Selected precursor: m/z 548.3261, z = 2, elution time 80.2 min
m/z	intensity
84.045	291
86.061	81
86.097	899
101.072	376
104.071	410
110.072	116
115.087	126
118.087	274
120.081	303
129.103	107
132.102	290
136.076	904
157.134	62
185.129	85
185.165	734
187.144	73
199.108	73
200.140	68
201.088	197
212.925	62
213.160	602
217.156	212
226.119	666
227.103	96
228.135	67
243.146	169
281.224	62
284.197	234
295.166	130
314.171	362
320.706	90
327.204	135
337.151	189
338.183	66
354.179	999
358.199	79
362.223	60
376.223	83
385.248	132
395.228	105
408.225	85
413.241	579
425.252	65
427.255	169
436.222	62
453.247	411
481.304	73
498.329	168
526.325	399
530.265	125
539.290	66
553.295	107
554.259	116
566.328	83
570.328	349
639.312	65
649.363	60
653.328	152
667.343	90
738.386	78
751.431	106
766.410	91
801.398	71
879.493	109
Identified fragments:
118.087 y1 +V
217.156 y2 +V
570.328 y5 +PQQ
213.160 b2 +VL
284.197 b3 +A
413.241 b4 +E
526.325 b5 +I
751.431 b7 +PQ
879.493 b8 +Q
327.204 y3-H2O
553.295 y5-NH3
395.228 b4-H2O
185.165 a2
385.248 a4
498.329 a5
314.171 LAE internal
354.179 PQQ internal
427.255 LAEI internal
453.247 PQQV internal
84.045 imm(E-H2O)
86.097 imm(L/I)
101.072 imm(Q)
Peptide candidates:
  VLAEIPQQVV: tentative
  VLAELPQQVV: tentative

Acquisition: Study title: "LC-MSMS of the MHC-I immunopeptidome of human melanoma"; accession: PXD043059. The sample analysed here came from Homo sapiens. Recorded for this sample: extract: MHC class I immunoprecipitated peptides. Take into account that no protease digestion was applied to these peptides. Data were collected on orbitrap.